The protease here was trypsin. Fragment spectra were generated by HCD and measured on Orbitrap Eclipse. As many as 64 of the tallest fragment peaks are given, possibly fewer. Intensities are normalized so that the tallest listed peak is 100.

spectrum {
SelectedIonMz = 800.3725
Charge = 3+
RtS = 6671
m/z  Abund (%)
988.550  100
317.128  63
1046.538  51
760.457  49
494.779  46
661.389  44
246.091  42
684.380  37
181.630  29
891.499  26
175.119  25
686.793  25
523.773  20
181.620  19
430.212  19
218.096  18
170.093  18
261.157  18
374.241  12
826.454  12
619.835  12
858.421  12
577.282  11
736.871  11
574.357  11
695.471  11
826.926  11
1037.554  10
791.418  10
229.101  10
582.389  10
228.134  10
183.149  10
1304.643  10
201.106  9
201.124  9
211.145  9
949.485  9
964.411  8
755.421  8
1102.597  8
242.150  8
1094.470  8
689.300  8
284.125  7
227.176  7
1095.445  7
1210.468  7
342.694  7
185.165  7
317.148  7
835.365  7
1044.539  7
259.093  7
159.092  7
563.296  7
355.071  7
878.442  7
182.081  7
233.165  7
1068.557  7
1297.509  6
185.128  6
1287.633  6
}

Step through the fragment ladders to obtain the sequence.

Precursor m/z = 800.3725, charge = 3+, neutral mass = 2398.096 Da.

y ions read from the C-terminal end; the starting point is water plus a proton (19.018):
y2 261.157: +242.139 = tentatively E + L/I, or K + N, order unknown
y3 374.241: +113.084 = L/I
y5 574.357: +200.116 = tentatively L/I + S, or T + V, order unknown
y6 661.389: +87.032 = S
y7 760.457: +99.068 = V
y8 891.499: +131.042 = M
y9 988.550: +97.051 = P
y10 1102.597: +114.047 = N
y12 1304.643: +202.046 = tentatively D + S, order unknown
Interval from the last y ion to the full peptide (MH+): 1094.46 = a stretch of undetermined residues

b ions in order from the N-terminus, measured from a proton (1.007):
b2 246.091: +245.084 = tentatively M + N, order unknown
b3 317.128: +71.037 = A
b4 430.212: +113.084 = L/I
b5 577.282: +147.070 = F
b7 835.365: +258.083 = possibly E + E
b8 964.411: +129.046 = E
b9 1095.445: +131.034 = M
b10 1210.468: +115.023 = D
b11 1297.509: +87.041 = S

Sequence with mass gaps: (245.084 Da)ALF(258.083 Da)EMDSNPMVS(200.116 Da)L(242.139 Da). I and L are not distinguished.

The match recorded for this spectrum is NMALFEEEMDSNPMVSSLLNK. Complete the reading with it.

245.084 Da is NM, whose residues add up to 245.083.
258.083 Da is EE, whose residues add up to 258.085.
200.116 Da is SL, whose residues add up to 200.116.
242.139 Da is NK, whose residues add up to 242.138.
Whole peptide: calculated 2398.085 Da, measured 2398.096.

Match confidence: 0.99
Peak labels: 988.55 = y_9 | 317.13 = b_3 | 760.46 = y_7 | 494.78 = y_9(2+) | 661.39 = y_6 | 246.09 = b_2 | 891.50 = y_8 | 430.21 = b_4 | 218.10 = a_2 | 261.16 = y_2 | 374.24 = y_3 | 577.28 = b_5 | 574.36 = y_5 | 229.10 = PM internal | 228.13 = LN internal | 1304.64 = y_12 | 201.11 = PM-CO internal | 201.12 = SL internal | 964.41 = b_8 | 1102.60 = y_10 | 689.30 = b_6-NH3 | 227.18 = LL internal | 1095.45 = b_9 | 1210.47 = b_10 | 835.37 = b_7 | 259.09 = EE internal | 1297.51 = b_11 | 185.13 = AL internal | 1287.63 = y_12-NH3